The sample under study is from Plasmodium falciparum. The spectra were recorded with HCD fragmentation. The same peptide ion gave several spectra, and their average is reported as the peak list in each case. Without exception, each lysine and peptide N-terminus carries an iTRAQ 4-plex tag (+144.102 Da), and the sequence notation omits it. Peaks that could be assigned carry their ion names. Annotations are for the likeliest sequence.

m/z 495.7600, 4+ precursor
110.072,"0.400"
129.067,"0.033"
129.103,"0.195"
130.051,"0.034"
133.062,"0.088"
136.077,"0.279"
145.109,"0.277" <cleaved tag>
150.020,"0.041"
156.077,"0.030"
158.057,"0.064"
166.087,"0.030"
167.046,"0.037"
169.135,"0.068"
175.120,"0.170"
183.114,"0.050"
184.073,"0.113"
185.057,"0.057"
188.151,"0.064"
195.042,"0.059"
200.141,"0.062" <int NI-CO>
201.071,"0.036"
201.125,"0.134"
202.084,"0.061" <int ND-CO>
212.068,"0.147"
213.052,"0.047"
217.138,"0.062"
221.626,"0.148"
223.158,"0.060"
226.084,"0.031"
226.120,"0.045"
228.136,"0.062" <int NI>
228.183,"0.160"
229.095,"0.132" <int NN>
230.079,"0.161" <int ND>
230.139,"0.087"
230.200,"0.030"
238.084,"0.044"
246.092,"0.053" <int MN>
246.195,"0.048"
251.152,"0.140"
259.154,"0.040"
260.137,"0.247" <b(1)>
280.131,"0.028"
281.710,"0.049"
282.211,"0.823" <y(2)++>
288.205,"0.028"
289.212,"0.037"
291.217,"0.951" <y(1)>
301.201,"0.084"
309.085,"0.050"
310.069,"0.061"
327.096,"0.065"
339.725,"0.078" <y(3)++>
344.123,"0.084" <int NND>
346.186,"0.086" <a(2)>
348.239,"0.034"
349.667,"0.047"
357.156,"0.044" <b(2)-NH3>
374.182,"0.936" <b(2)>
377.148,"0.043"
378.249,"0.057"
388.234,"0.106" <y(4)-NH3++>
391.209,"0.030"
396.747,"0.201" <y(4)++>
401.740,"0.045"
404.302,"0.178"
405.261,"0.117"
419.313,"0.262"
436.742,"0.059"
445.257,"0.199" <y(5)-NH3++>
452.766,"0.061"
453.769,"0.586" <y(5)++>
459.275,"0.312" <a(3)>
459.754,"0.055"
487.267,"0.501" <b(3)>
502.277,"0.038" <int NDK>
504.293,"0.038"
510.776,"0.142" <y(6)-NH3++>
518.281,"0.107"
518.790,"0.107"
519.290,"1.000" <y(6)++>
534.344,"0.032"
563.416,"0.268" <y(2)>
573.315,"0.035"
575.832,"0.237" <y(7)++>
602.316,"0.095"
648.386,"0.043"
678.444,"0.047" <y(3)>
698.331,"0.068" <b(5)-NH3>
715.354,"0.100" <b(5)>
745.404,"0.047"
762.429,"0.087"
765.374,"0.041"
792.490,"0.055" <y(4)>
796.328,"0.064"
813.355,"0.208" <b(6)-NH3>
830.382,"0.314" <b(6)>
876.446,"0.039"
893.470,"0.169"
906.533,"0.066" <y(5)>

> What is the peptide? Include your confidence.
DNINNDIMNNDKK
Reliability: near certain
Runners-up: n/a

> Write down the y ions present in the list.
y1, y2, y3, y4, y5, y6 and y7.

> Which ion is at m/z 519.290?
m/z 519.290 is y(6)++: the last 6 residues (MNNDKK), charge 2+.